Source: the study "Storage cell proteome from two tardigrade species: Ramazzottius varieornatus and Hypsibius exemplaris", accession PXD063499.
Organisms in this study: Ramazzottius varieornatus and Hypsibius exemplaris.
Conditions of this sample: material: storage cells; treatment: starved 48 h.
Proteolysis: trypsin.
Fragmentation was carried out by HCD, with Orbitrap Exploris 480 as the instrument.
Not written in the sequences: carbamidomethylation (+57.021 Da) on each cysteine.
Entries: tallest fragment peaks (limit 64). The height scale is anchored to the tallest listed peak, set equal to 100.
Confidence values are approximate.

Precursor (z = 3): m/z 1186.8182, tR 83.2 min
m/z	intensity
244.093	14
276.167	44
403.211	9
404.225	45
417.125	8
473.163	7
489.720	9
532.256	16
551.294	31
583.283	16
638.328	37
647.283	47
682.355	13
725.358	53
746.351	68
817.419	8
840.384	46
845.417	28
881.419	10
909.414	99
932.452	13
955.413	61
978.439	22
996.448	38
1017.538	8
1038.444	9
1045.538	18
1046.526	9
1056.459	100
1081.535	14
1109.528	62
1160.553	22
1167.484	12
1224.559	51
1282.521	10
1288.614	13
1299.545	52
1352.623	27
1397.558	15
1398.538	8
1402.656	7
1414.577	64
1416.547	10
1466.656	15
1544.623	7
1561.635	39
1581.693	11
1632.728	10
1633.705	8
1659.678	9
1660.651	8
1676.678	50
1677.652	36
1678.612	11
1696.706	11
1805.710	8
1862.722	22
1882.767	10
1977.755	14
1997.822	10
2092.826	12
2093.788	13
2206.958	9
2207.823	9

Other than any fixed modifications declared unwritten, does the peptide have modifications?
Yes, oxidation on M2.

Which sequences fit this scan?
1. RM(+15.99)VEDVYSLDQNDDGEDFDNETDDSSFQTR | 99%

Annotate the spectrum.
1056.459 -> y9, 909.414 -> b7, 746.351 -> b6, 1414.577 -> y12, 1109.528 -> b9, 955.413 -> y8, 725.358 -> y6, 1299.545 -> y11, 1224.559 -> b10, 1676.678 -> y14, 647.283 -> b5, 840.384 -> y7, 404.225 -> y3, 276.167 -> y2, 1561.635 -> y13, 996.448 -> b8, 638.328 -> y5, 551.294 -> y4, 845.417 -> b7-64, 1352.623 -> b11, 1160.553 -> b10-64, 978.439 -> b8-18, 1862.722 -> y16, 1045.538 -> b9-64, 583.283 -> b5-64, 532.256 -> b4, 1466.656 -> b12, 1397.558 -> y12-17, 1081.535 -> a9, 244.093 -> internal DQ, 1977.755 -> y17, 1288.614 -> b11-64, 682.355 -> b6-64, 932.452 -> b8-64, 1167.484 -> y10-18, 1696.706 -> b14, 1581.693 -> b13, 881.419 -> a7, 1997.822 -> b17, 1882.767 -> b16, 1282.521 -> y11-17, 1038.444 -> y9-18, 403.211 -> b3, 489.720 -> b8-18(2+), 1398.538 -> y24-17(2+), 1805.710 -> y15, 417.125 -> internal DDGE, 1402.656 -> b12-64, 473.163 -> internal DQND, 1544.623 -> y13-17

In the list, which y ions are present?
y2, y3, y4, y5, y6, y7, y8, y9, y11, y12, y13, y14, y15, y16 and y17.

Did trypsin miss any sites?
Missed cleavage count: 1; located after R1.

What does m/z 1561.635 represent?
That peak, m/z 1561.635, is y13: the last 13 residues (FDNETDDSSFQTR), charge 1+.